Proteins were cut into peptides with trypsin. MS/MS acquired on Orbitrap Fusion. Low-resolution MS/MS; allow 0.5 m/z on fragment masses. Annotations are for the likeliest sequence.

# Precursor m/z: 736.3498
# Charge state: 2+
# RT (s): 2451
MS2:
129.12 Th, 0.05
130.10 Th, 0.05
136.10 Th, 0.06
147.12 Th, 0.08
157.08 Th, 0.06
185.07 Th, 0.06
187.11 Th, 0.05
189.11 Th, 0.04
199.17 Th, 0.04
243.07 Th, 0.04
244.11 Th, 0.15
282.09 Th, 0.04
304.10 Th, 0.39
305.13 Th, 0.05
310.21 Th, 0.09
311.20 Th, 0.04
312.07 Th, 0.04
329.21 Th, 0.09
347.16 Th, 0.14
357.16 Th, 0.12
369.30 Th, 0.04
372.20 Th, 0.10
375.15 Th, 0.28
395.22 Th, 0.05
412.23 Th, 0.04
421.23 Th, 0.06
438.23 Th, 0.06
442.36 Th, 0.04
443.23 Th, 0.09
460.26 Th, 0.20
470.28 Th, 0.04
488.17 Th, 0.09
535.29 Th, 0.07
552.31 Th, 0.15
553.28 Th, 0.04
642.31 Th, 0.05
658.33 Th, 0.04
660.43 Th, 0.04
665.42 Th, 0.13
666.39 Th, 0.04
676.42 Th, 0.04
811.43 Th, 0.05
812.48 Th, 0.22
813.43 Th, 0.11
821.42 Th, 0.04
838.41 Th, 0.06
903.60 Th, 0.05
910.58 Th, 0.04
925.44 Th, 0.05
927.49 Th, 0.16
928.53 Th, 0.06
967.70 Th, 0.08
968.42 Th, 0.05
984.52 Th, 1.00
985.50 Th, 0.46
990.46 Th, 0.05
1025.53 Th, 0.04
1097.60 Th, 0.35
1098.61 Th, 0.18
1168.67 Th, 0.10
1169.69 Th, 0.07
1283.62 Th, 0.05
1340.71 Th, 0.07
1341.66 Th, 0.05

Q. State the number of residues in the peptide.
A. 13 amino acid residues.

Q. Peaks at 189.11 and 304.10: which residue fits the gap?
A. The peaks are 114.99 apart, matching aspartate (D) with residue mass 115.03.

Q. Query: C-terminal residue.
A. K, that is, lysine.

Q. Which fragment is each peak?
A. y1 +K (147.12); y2 +Y (310.21); y3 +Q (438.23); y4 +N (552.31); y5 +L (665.42); y6 +F (812.48); y7 +D (927.49); y8 +G (984.52); y9 +L (1097.60); y10 +A (1168.67); y11 +D (1283.62); y12 +G (1340.71); b2 +MG (189.11); b3 +D (304.10); b4 +A (375.15); b5 +L (488.17); b7 +GD (660.43); y1-H2O (129.12); y1-NH3 (130.10); y3-NH3 (421.23); y4-NH3 (535.29); b4-H2O (357.16); b5-H2O (470.28); a4 (347.16); a5 (460.26); imm(Y) (136.10); y4 isotope (553.28); y5 isotope (666.39); y6 isotope (813.43); y7 isotope (928.53); y8 isotope (985.50); y9 isotope (1098.61); y10 isotope (1169.69); y12 isotope (1341.66)

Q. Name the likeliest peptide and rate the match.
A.
1) MGDALGDFLNQYK (0.99)

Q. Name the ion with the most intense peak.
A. m/z 984.52 = y8; the last 8 residues (GDFLNQYK), charge 1+.

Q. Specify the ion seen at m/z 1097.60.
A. m/z 1097.60 represents y9, namely the last 9 residues (LGDFLNQYK), charge 1+.

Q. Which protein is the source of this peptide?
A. methionine synthase (Nmar_1268, A9A1I5), residues 276 to 288.

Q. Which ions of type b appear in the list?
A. b2, b3, b4, b5 and b7.